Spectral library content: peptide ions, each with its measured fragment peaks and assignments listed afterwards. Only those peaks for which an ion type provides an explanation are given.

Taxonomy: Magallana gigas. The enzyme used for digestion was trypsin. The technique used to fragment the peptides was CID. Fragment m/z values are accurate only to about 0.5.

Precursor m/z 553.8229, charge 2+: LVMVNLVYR
185.16	11	a(2)
213.14	17	b(2)
338.27	18	y(2)
437.32	16	y(3)
443.27	10	b(4)
447.82	26	y(7)++
544.50	32	precursor-H2O++
653.38	7	b(6)-NH3
664.40	32	y(5)
670.45	8	b(6)
752.42	7	b(7)-NH3
763.45	23	y(6)
769.43	12	b(7)
894.49	100	y(7)
895.45	22	y(7) isotope
Estimated confidence: firm

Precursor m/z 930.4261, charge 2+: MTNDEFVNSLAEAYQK
438.30	20	y(3)
462.18	9	b(4)
509.30	33	y(4)
510.27	10	y(4) isotope
638.33	30	y(5)
639.39	9	y(5) isotope
709.41	52	y(6)
710.46	17	y(6) isotope
738.32	10	b(6)
814.68	10	y(14)++
819.45	14	b(7)-H2O
820.42	20	b(7)-NH3
822.52	20	y(7)
823.48	10	y(7) isotope
837.43	18	b(7)
909.53	37	y(8)
910.55	23	y(8) isotope
921.29	36	precursor-H2O++
1023.50	100	y(9)
1024.51	50	y(9) isotope
1104.66	16	y(10)-H2O
1122.58	45	y(10)
1123.56	28	y(10) isotope
1134.54	13	b(10)-NH3
1151.57	10	b(10)
1205.52	11	b(11)-NH3
1222.51	10	b(11)
1269.66	41	y(11)
1270.68	34	y(11) isotope
1398.75	12	y(12)
Estimated confidence: firm

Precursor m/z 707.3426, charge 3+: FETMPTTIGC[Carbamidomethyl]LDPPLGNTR
249.26	27	a(2)
277.26	19	b(2)
377.97	73	y(7)++ or b(3)
600.50	71	y(11)++
617.49	19	b(11)-H2O++
656.82	23	y(12)++
683.96	51	b(12)++
754.52	100	y(7)
755.52	24	y(7) isotope
806.72	89	y(15)++
808.26	25	b(7)
837.65	24	b(15)++
865.84	26	b(16)++
869.57	26	y(8)
921.47	51	b(8)
964.57	26	b(18)-H2O++ or y(9)-H2O
1366.64	43	b(12)
Estimated confidence: firm

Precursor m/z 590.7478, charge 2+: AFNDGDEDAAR
191.09	10	a(2)
219.15	14	b(2)
246.19	5	y(2)
300.23	26	y(3)-NH3
317.31	6	y(3)
333.35	5	b(3)
432.30	14	y(4)
448.19	17	b(4)
481.83	59	y(9)++
488.29	5	b(5)-NH3
546.37	9	y(10)-H2O++
555.43	24	y(10)++
561.33	19	y(5)
562.29	8	y(5) isotope
582.04	100	precursor-H2O++
620.17	8	b(6)
676.37	13	y(6)
733.37	47	y(7)
734.35	12	y(7) isotope
848.38	33	y(8)
849.38	11	y(8) isotope
945.41	6	y(9)-NH3
962.40	54	y(9)
963.41	18	y(9) isotope
1006.37	5	b(10)
Estimated confidence: firm